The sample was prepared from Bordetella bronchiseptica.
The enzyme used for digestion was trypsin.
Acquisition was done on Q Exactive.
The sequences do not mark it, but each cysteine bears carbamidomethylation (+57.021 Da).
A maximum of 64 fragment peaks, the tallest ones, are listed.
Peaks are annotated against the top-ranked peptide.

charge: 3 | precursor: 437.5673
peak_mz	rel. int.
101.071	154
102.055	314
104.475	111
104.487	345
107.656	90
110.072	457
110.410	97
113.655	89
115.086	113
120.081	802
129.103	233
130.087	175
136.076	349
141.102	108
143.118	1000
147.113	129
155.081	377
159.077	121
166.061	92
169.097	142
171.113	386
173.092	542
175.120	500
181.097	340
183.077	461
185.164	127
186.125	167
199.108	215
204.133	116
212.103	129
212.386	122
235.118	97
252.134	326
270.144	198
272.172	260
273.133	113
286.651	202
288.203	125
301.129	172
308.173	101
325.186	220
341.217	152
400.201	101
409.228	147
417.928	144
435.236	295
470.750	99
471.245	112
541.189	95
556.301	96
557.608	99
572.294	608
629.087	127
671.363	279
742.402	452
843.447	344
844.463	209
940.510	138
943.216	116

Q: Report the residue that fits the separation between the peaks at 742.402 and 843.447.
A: Observed difference: 101.045. Matching residue: threonine (T). Residue mass: 101.048.

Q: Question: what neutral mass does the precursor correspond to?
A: 1309.680 Da, the result of (m/z minus 1.00728) times 3.

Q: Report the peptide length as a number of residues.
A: Residue count: 12.

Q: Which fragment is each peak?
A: 175.120 = y1 +R | 272.172 = y2 +P | 435.236 = y3 +Y | 572.294 = y4 +H | 286.651 = y4 2+ | 671.363 = y5 +V | 742.402 = y6 +A | 843.447 = y7 +T | 940.510 = y8 +P | 470.750 = y8 2+ | 183.077 = b2-H2O | 102.055 = a1 | 173.092 = a2 | 252.134 = internal-PTA-H2O | 270.144 = internal-PTA | 308.173 = internal-AVH | 400.201 = internal-VHY | 110.072 = Imm-H | 136.076 = Imm-Y

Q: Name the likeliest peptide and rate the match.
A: {"EAGIPTAVHYPR": 0.99}

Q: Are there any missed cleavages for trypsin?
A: None.

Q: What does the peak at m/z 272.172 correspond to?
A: For m/z 272.172, the assignment is y2: the last 2 residues (PR), charge 1+.

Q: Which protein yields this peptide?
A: DegT/DnrJ/EryC1/StrS aminotransferase family protein (L490_5011, A0ABR4RGA7), residues 301 to 312.

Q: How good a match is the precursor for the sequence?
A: Computed m/z 437.5666, giving +1.7 ppm error.